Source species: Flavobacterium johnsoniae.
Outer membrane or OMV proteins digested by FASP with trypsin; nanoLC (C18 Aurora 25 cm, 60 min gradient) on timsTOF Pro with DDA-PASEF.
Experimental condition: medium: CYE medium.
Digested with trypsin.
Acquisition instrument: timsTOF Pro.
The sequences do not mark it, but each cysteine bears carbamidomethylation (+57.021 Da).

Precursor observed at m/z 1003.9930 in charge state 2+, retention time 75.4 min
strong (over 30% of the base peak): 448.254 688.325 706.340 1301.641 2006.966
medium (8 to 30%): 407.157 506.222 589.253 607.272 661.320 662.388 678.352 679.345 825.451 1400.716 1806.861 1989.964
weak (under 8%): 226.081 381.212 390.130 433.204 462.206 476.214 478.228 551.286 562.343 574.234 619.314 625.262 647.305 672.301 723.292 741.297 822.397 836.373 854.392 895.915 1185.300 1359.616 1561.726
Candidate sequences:
#1 SIYQDVPTDYYTIPFGK	45%
#2 SIYQDVPTDYYTLPFGK	45%
The sequence fits with Ile and with Leu.
Observed mass: 2005.971 Da
Fragment matches for the leading candidate:
* 1301.64 = y11
* 448.25 = y4
* 706.34 = b6
* 2006.97 = p
* 688.33 = b6-H2O
* 1806.86 = y15
* 607.27 = b5
* 407.16 = int(YQD)
* 506.22 = int(YQDV)
* 662.39 = y6
* 1400.72 = y12
* 825.45 = y7
* 822.40 = y14 2+